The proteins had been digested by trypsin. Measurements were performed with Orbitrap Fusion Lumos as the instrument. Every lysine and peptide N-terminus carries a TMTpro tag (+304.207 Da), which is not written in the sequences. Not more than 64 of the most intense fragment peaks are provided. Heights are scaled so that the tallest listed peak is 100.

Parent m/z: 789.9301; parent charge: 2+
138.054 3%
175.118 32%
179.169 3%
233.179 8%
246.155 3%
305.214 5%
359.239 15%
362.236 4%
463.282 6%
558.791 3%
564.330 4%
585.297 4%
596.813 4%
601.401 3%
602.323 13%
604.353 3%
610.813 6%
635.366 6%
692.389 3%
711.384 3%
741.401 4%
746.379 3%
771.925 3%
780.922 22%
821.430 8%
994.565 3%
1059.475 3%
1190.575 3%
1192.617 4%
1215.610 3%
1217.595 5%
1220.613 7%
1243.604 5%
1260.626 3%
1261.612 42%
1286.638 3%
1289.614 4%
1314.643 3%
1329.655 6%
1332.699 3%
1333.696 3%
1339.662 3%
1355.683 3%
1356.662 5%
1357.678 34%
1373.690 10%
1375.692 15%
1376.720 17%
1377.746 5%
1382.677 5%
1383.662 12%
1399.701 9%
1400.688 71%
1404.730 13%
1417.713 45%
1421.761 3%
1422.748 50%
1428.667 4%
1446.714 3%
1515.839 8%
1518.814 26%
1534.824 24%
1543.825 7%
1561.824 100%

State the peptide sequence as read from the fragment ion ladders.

For the precursor at m/z 789.9301 in charge state 2+, the neutral mass is 1577.846 Da.

y series, read from the C-terminus, beginning at water plus a proton (19.018):
y1 175.118: +156.100 = R
y2 246.155: +71.037 = A
y3 359.239: +113.084 = L/I
y5 602.323: +243.084 = a gap that could be D + Q, or E + N, or G + W
Delta mass, final y ion to intact peptide (MH+): 976.53 = an unread stretch

b series, read from the N-terminus, beginning at a proton (1.007):
b1 362.236: +361.229 = G with the terminal +304.21
b2 463.282: +101.046 = T
b3 564.330: +101.048 = T
b4 635.366: +71.036 = A
b5 692.389: +57.023 = G
b6 821.430: +129.041 = E
b ion 1220.613: +399.183 = an unread stretch
b ion 1333.696: +113.083 = L/I
b ion 1404.730: +71.034 = A
MH+ - H2O - last b ion: 156.11 = R

b 821.430 plus y 602.323 differs from the neutral mass plus two protons by 156.11 = R

Reading, N- to C-terminus: GTTAGER(243.084 Da)LAR (unresolved stretches are given as masses). Leu and Ile weigh the same, so both are written L.

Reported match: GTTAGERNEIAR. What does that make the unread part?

243.084 = NE (calculated 243.086)
Its calculated mass is 1577.845 Da, and the precursor gives 1577.846.

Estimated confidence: 99%
Marked peaks:
175.118  y1
246.155  y2
305.214  whole tag
359.239  y3
362.236  b1
463.282  b2
558.791  y10++
564.330  b3
585.297  y5-NH3
602.323  y5
610.813  b9++
635.366  b4
692.389  b5
741.401  y6-NH3
780.922  prec-H2O++
821.430  b6
1192.617  a9
1220.613  b9
1333.696  b10
1404.730  b11